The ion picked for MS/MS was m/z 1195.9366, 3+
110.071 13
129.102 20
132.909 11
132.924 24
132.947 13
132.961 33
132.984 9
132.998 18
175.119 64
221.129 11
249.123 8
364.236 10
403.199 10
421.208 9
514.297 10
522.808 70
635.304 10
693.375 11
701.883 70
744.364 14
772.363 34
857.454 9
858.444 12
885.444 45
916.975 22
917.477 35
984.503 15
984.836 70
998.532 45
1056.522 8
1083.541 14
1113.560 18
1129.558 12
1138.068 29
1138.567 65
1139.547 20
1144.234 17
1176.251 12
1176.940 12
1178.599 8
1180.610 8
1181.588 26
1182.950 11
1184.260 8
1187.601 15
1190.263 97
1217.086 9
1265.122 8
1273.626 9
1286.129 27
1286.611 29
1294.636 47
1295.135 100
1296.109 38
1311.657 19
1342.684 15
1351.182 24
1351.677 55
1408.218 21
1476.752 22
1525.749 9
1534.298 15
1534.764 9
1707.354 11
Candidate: TFATVDHIIPTDNQAEPFADATADAMIRELRR
Match confidence: strong, 90%
Molecular formula: C155H245N45O51S; Monoisotopic mass: 3584.7682 Da; Precursor error: +5.5 ppm; Protein: 3-isopropylmalate dehydratase large subunit (leuC, B2UPW8); Residues: 57-88; Observed mass: 3584.788 Da
Peak assignments: 110.071: imm(H), 175.119: y1, 221.129: a2, 249.123: b2, 364.236: int HII, 403.199: b4-H2O, 421.208: b4, 514.297: y8-NH3²⁺, 522.808: y8²⁺, 635.304: b6, 693.375: y12-NH3²⁺, 701.883: y12²⁺, 744.364: a7, 772.363: b7, 857.454: a8, 885.444: b8, 916.975: y16²⁺, 917.477: y16²⁺ 13C, 998.532: b9, 1129.558: y20-NH3²⁺, 1138.068: y20²⁺, 1138.567: y20²⁺ 13C, 1190.263: precursor-NH3³⁺, 1294.636: y23²⁺, 1295.135: y23²⁺ 13C, 1311.657: b12, 1351.182: y24²⁺, 1351.677: y24²⁺ 13C

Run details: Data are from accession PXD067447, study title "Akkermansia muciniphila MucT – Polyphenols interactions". Organism of origin: Akkermansia muciniphila ATCC BAA-835. Experimental condition: strain: MucT (ATCC BAA-835); material: cells; medium: basal medium; treatment: vehicle control; time: 21 h. Proteins were digested with trypsin. The measurements used Orbitrap Exploris 480 as the mass spectrometer and HCD for fragmentation.